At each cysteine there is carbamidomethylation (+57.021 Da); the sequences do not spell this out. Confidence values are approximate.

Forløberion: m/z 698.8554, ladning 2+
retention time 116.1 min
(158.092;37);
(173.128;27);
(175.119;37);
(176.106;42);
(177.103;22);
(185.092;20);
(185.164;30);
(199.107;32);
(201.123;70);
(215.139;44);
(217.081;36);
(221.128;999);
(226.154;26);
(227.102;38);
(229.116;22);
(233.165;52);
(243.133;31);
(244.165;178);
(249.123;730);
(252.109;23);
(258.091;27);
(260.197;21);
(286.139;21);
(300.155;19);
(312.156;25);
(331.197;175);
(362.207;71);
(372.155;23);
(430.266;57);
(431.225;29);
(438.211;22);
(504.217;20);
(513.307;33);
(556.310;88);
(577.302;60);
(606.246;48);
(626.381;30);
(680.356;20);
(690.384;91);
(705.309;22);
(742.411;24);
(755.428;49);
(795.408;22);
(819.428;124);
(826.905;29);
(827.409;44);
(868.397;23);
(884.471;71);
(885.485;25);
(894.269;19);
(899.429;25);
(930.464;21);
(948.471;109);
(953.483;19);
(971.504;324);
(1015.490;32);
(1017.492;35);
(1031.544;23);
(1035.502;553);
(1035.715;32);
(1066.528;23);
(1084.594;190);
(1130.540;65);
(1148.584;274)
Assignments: [(173.13, "internal IS-CO"), (185.09, "internal SP"), (201.12, "internal IS"), (215.14, "internal EL-CO"), (217.08, "internal SE"), (221.13, "a(2)+"), (226.15, "y(2)-H2O+"), (243.13, "internal EL"), (244.17, "y(2)+"), (249.12, "b(2)+"), (331.20, "y(3)+"), (362.21, "b(3)+"), (430.27, "y(4)+"), (431.23, "b(4)-H2O+"), (513.31, "y(5)-CH4SO+"), (577.30, "y(5)+"), (690.38, "y(6)+"), (755.43, "y(7)-CH4SO+"), (819.43, "y(7)+"), (884.47, "y(8)-CH4SO+"), (930.46, "y(8)-H2O+"), (948.47, "y(8)+"), (971.50, "y(9)-CH4SO+"), (1017.49, "y(9)-H2O+"), (1035.50, "y(9)+"), (1084.59, "y(10)-CH4SO+"), (1148.58, "y(10)+")]
Top hit: TFISEELM[Oxidation]VSPK (99%)
Formula: C62H101N13O21S
Monoisotopic mass: 1395.6956 Da
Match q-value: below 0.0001
Protein match: Malate dehydrogenase 1 (mdh1, O67655)
Measured neutral mass: 1395.696 Da

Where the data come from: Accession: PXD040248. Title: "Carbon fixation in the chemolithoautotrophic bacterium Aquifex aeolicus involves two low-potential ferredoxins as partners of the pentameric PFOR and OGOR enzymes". Organism of origin: Aquifex aeolicus. Sample details: strain: VF5; material: cells; medium: SME mineral medium with thiosulfate under H2/CO2; time: late exponential phase; extract: total protein extract (5% SDS), S-Trap digestion. Digested with trypsin. The peptide ions were fragmented by HCD; the mass spectrometer was Q Exactive.